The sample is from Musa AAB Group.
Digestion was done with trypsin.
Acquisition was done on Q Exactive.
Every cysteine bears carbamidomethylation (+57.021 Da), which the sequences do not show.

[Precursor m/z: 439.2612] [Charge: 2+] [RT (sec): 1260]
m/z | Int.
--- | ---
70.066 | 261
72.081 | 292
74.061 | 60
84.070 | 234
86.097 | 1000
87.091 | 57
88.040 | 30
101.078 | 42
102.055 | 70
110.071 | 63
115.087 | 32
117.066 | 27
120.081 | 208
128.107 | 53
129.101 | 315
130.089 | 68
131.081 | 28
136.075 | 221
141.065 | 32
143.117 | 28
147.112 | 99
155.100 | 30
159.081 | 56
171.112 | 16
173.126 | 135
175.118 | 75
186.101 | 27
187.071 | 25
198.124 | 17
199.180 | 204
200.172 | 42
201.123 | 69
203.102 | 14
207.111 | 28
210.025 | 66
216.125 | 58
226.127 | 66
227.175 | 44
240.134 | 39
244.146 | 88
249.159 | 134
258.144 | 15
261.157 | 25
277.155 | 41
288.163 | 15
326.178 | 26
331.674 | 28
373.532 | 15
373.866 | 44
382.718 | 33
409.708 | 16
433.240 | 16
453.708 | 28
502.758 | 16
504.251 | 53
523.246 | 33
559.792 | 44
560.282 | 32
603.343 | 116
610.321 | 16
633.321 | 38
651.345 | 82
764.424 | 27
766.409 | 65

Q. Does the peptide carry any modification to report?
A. No, none.

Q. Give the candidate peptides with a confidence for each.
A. LLKDFNK
Confidence: 95%

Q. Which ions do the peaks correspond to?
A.
147.112,y1
261.157,y2
523.246,y4
651.345,y5
326.178,y5^2
764.424,y6
382.718,y6^2
227.175,b2
129.101,y1-H2O
130.089,y1-NH3
199.180,a2
86.097,imm(L/I)
88.040,imm(D)
120.081,imm(F)

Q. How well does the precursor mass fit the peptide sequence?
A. Error in ppm: +1.1 (calculated m/z 439.2607).